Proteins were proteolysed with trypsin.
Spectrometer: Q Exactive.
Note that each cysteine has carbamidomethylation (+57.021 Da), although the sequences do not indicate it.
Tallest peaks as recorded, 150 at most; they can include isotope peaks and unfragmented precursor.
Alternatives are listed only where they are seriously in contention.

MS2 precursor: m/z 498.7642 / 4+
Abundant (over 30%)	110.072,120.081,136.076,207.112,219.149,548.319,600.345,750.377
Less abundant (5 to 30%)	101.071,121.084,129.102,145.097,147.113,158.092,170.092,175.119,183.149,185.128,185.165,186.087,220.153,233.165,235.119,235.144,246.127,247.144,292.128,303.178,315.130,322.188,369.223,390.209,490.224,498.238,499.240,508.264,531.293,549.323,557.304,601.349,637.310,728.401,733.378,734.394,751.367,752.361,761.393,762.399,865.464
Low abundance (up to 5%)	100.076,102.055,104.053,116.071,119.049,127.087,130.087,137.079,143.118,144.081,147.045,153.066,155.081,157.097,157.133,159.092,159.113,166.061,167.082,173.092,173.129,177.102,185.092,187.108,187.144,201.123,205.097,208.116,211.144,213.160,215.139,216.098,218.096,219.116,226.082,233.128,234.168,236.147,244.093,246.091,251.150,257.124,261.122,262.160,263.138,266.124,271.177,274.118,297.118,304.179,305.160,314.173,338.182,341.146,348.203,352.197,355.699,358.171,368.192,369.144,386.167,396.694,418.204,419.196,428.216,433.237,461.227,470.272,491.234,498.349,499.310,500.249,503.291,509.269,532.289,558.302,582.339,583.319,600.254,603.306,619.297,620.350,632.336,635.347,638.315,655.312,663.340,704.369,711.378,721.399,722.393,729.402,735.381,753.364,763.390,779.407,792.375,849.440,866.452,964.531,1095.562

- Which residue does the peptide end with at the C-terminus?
  Residue: arginine (R).

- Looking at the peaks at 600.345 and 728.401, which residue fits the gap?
  Subtraction gives 128.056, which matches the residue mass of glutamine (Q) (128.059).

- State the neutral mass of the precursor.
  Computed: 1991.028 Da. Method: (m/z − 1.00728) × 4.

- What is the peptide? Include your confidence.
    YVLPHSTVMVHQPLGGTR: very likely

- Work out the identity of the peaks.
  imm. Q	101.07
imm. M	104.05
imm. H	110.07
imm. Y	136.08
imm. Y M+1	137.08
y1-NH3	158.09
y1	175.12
int GGT	216.10
a2	235.14
a2 M+1	236.15
b2	263.14
int LPH	348.20
y7-H2O^2	355.70
y4	390.21
int STVM	419.20
y8^2	433.24
y5	503.29
y6-H2O	582.34
y6-NH3	583.32
y6	600.35
y6 M+1	601.35
y7-NH3	711.38
y7	728.40
y7 M+1	729.40
y8	865.46
y9	964.53
y10	1095.56